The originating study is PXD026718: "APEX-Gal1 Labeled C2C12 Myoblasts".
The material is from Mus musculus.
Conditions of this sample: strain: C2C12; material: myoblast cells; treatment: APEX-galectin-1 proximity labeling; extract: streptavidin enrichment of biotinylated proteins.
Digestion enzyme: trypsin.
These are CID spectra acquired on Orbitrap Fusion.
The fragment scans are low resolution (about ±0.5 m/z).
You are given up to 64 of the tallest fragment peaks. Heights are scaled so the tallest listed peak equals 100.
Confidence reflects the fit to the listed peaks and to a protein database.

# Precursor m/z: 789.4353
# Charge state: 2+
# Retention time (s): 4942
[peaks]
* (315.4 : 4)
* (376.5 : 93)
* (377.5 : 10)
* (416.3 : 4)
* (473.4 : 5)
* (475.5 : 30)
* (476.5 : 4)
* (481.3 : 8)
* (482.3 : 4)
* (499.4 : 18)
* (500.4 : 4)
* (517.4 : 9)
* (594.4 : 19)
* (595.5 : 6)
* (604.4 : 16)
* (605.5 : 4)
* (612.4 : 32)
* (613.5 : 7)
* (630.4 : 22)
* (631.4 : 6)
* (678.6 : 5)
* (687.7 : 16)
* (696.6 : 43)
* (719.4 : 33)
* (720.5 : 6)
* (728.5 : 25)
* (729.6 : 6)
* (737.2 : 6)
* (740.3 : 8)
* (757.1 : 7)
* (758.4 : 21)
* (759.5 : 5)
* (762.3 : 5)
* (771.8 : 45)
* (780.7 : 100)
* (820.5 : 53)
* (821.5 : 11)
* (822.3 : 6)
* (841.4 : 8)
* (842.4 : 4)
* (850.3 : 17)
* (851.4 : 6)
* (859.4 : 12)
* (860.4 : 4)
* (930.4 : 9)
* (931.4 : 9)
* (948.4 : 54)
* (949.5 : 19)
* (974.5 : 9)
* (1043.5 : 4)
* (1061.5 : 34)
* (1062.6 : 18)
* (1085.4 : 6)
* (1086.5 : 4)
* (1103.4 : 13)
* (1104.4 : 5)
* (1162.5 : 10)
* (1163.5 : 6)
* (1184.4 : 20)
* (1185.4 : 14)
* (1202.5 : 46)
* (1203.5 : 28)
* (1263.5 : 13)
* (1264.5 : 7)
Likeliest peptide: SVQTTLQTDEVK(tmt)
Estimated probability: 0.99
PTMs: a TMT 6/10/11-plex tag on K12
Calculated monoisotopic mass: 1576.8511 Da
Explained intensity: 81%
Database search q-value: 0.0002
Matched peaks: y1+ (376.5) | y2+ (475.5) | y3+ (604.4) | y4+ (719.4) | y5+ (820.5) | y6+ (948.4) | y7+ (1061.5) | y8+ (1162.5) | y9+ (1263.5) | y10++ (696.6) | b4+ (416.3) | b5+ (517.4) | b6+ (630.4) | b7+ (758.4) | b8+ (859.4) | b9+ (974.5) | b10+ (1103.4) | b11+ (1202.5) | y6-H2O+ (930.4) | y6-NH3+ (931.4) | y7-H2O+ (1043.5) | b5-H2O+ (499.4) | b6-H2O+ (612.4) | b7-H2O+ (740.3) | b8-H2O+ (841.4) | b10-H2O+ (1085.4) | b11-H2O+ (1184.4) | precursor-H2O++ (780.7) | y1+ isotope (377.5) | y2+ isotope (476.5) | y3+ isotope (605.5) | b6-H2O+ isotope (613.5) | b6+ isotope (631.4) | y4+ isotope (720.5) | b7+ isotope (759.5) | y5+ isotope (821.5) | b8+ isotope (860.4) | y6+ isotope (949.5) | y7+ isotope (1062.6) | b10+ isotope (1104.4) | y8+ isotope (1163.5) | b11-H2O+ isotope (1185.4) | b11+ isotope (1203.5) | y9+ isotope (1264.5)